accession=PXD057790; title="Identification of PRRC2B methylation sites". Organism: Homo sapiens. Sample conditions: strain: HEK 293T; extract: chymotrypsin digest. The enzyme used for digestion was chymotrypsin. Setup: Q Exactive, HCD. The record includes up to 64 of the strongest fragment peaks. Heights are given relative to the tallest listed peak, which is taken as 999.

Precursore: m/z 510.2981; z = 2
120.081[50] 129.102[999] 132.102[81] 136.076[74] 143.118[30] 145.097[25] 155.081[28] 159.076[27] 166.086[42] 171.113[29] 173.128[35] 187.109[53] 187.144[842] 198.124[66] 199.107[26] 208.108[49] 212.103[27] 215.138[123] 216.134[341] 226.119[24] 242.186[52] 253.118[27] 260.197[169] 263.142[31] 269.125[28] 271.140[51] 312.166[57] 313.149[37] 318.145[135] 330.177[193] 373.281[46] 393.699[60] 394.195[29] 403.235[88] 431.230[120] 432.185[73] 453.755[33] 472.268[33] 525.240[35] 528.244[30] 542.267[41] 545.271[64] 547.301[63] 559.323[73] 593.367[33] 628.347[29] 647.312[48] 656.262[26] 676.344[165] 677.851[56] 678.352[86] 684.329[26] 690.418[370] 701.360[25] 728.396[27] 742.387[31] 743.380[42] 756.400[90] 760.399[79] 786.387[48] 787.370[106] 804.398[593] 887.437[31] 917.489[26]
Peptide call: SKNPGYIKL
Confidence in the match: very high, 99%
Formula: C47H78N12O13 | Calculated monoisotopic mass: 1018.5811 Da | Intensity explained: 33% | Source protein: Prohibitin-2 (PHB2, Q99623) | Protein positions: 243-251 | Organism: Homo sapiens | Precursor neutral mass: 1018.582 Da
Fragment assignments: {"132.10": "y1", "260.20": "y2", "373.28": "y3", "593.37": "y5", "690.42": "y6", "216.13": "b2", "330.18": "b3", "647.31": "b6", "760.40": "b7", "242.19": "y2-H2O", "198.12": "b2-H2O", "199.11": "b2-NH3", "312.17": "b3-H2O", "313.15": "b3-NH3", "742.39": "b7-H2O", "269.13": "internal NPG", "318.15": "internal PGY", "431.23": "internal PGYI", "432.19": "internal NPGY", "559.32": "internal PGYIK", "136.08": "Imm-Y"}